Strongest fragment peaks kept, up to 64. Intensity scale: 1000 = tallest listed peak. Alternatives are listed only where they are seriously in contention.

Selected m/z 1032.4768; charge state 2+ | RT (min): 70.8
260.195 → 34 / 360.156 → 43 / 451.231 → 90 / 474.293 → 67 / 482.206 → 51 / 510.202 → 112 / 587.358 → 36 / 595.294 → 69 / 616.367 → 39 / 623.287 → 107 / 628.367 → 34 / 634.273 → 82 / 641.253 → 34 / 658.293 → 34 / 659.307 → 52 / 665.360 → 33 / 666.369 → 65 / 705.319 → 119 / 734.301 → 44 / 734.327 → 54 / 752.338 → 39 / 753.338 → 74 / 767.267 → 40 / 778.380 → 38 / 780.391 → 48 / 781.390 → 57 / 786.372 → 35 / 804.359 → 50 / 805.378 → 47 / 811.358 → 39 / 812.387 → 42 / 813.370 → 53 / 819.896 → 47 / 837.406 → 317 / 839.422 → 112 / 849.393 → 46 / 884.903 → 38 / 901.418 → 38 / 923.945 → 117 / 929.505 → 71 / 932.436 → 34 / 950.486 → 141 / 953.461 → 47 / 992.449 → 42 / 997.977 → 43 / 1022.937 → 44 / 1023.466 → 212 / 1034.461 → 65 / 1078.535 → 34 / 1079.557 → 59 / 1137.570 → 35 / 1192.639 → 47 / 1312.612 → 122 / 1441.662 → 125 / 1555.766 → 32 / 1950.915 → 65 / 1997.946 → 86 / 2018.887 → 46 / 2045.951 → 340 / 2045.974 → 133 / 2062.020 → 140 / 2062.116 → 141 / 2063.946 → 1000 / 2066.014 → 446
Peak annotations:
- y3+, 451.23
- a4+, 482.21
- b4+, 510.20
- a5+, 595.29
- b5+, 623.29
- y5+, 665.36
- b6-H2O+, 734.33
- b6+, 752.34
- y6+, 780.39
- y7+, 837.41
- y8+, 950.49
- precursor-H2O++, 1023.47
- y9+, 1078.54
- y11+, 1312.61
- y12+, 1441.66
- precursor+, 2063.95
Candidate sequences: {"MSQYLESM(+15.99)QIGDTIEFR": 0.99}
Mods: oxidation on M8 | Mass error: +2.5 ppm | Intensity explained: 42% | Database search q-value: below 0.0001 | Protein: NADH-cytochrome b5 reductase 3 (CYB5R3, P00387) | Residues: 127-143 | Precursor neutral mass: 2062.939 Da

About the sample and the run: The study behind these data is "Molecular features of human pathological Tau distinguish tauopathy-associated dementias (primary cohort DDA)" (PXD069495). Source species: Homo sapiens. The sample: material: cerebral cortex; clinical group: Alzheimer disease; extract: sarkosyl-insoluble fraction. Peptides were produced with trypsin as the protease. Tandem mass spectra were obtained on timsTOF Pro.